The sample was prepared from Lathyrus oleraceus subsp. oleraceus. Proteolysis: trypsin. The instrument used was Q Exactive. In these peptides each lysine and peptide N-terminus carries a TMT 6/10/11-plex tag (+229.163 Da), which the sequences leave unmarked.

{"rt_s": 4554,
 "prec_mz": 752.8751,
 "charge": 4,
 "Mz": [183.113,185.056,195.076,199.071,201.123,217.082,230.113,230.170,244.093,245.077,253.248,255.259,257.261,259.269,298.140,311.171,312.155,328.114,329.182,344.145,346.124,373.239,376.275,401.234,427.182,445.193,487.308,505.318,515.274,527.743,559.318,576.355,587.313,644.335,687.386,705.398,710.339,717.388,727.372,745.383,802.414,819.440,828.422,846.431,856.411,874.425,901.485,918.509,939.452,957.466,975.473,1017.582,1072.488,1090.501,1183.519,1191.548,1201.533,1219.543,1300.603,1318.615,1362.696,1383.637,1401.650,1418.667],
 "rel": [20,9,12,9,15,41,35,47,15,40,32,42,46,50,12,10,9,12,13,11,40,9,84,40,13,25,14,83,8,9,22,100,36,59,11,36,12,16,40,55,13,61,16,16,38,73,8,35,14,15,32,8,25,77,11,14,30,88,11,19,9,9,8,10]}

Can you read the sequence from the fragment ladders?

At charge 4+, a precursor m/z of 752.8751 gives a neutral mass of 3007.471 Da.

Here is the y series, read from the C-terminus and starting from water plus a proton (19.018):
y1 376.275: +357.257 = K(+229.16)
y2 505.318: +129.043 = E
y3 576.355: +71.037 = A
y4 705.398: +129.043 = E
y5 819.440: +114.042 = N
y6 918.509: +99.069 = V
y7 1017.582: +99.073 = V
y 1362.696: +345.114 = an unassigned stretch
Subtracting the last y ion from MH+: 1645.78 = an unassigned stretch

b ions: N-terminus first, starting mass one proton (1.007):
b2 401.234: +400.227 = tentatively G + N, after taking off the terminal +229.16, order unknown
b3 587.313: +186.079 = W
b4 644.335: +57.022 = G
b5 745.383: +101.048 = T
b6 874.425: +129.042 = E
b7 975.473: +101.048 = T
b8 1090.501: +115.028 = D
b9 1219.543: +129.042 = E
b10 1318.615: +99.072 = V

From b 1318.615, y 1362.696 and the neutral mass: 328.17 = an unassigned stretch

Reading, N- to C-terminus: [400.227 Da]WGTETDEV[328.17 Da][345.114 Da]VVNEAEK (unresolved stretches are given as masses).

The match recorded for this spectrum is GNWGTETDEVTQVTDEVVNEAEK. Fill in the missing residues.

The gap of 400.227 is (tmt)-GN, calculated 400.227.
The gap of 328.17 is TQV, calculated 328.175.
The gap of 345.114 is TDE, calculated 345.117.
Whole peptide: calculated 3007.466 Da, measured 3007.471.

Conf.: 99%
Assigned peaks:
183.113,int VT-H2O
199.071,int TD-H2O
201.123,int VT
217.082,int TD
230.113,int TQ
230.170,whole tag
244.093,int NE
245.077,int DE
311.171,int VTQ-H2O
328.114,int ETD-H2O
329.182,int VTQ
344.145,int DEV
346.124,int ETD
373.239,a2
376.275,y1
401.234,b2
445.193,int TDEV
487.308,y2-H2O
505.318,y2
559.318,a3
576.355,y3
587.313,b3
644.335,b4
687.386,y4-H2O
705.398,y4
717.388,a5
727.372,b5-H2O
745.383,b5
802.414,y5-NH3
819.440,y5
846.431,a6
856.411,b6-H2O
874.425,b6
901.485,y6-NH3
918.509,y6
957.466,b7-H2O
975.473,b7
1017.582,y7
1072.488,b8-H2O
1090.501,b8
1191.548,a9
1201.533,b9-H2O
1219.543,b9
1300.603,b10-H2O
1318.615,b10
1362.696,y10
1401.650,b11-H2O